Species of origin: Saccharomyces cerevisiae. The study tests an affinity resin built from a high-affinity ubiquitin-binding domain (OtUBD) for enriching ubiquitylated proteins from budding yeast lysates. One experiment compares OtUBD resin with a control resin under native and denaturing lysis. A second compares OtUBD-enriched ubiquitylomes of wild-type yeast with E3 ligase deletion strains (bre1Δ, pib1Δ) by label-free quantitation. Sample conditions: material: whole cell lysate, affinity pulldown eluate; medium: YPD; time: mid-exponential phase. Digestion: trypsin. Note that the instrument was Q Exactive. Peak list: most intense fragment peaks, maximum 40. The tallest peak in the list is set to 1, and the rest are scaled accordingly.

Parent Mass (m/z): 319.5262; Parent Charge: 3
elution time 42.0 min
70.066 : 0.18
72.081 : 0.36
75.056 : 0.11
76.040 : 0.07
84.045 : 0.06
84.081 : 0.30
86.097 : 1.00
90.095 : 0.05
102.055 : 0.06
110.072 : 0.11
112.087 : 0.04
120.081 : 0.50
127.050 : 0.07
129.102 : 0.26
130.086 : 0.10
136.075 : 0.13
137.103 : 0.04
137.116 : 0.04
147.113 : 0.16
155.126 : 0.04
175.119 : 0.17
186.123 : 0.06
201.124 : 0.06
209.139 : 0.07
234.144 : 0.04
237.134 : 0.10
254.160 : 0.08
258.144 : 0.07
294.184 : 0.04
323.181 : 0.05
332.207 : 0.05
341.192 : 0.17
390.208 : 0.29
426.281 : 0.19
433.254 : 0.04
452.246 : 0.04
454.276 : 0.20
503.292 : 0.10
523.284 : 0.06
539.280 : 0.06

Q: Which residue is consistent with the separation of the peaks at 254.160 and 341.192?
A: The spacing of 87.032 matches serine (S), whose residue mass is 87.032.

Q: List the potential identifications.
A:
1. RPSLLSQR | 0.99

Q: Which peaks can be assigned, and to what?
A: 70.066 is immonium P, 84.045 is immonium Q-NH3, 86.097 is immonium L/I, 112.087 is immonium R-NH3, 175.119 is y_1+, 201.124 is int SL, 237.134 is b_2-NH3+, 254.160 is b_2+, 323.181 is b_3-H2O+, 341.192 is b_3+, 390.208 is y_3+, 426.281 is a_4+, 454.276 is b_4+, 503.292 is y_4+

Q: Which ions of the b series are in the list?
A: b2, b3 and b4.

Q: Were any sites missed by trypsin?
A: There are none.